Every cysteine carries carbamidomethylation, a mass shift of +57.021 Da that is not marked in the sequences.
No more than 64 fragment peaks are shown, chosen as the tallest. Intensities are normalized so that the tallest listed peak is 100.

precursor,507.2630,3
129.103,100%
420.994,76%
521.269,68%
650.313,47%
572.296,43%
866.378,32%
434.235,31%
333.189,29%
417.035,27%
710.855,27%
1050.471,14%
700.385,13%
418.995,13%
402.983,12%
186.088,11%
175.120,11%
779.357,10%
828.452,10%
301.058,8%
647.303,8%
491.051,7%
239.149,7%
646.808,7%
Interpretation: VKKNPSSEESTASR
Certainty: 0.99
Modified residues: none; Chemical formula: C61H106N20O25; Calculated mass: 1518.7638 Da; Mass error: +2.2 ppm; Backbone bonds with an ion: 10 of 13; Protein: H15 domain-containing protein (100118976, A0A7M7G7S5); Residues: 155-168; Organism: Nasonia vitripennis; Precursor neutral mass: 1518.767 Da; Order not fixed by the main ion series: K3-N4, P5-S6, A12-S13
Peak assignments:
175.12  y1
333.19  y3
434.24  y4
521.27  y5
650.31  y6
779.36  y7
866.38  y8
1050.47  y10
646.81  y12²⁺
710.86  y13²⁺

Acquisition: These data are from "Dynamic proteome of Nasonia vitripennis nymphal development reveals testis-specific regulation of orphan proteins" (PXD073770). Sample: Nasonia vitripennis. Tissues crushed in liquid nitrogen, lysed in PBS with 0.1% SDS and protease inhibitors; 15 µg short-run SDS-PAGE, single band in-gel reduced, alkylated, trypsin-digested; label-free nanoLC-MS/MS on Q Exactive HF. Proteins were subjected to digestion with trypsin. Measured on Q Exactive HF.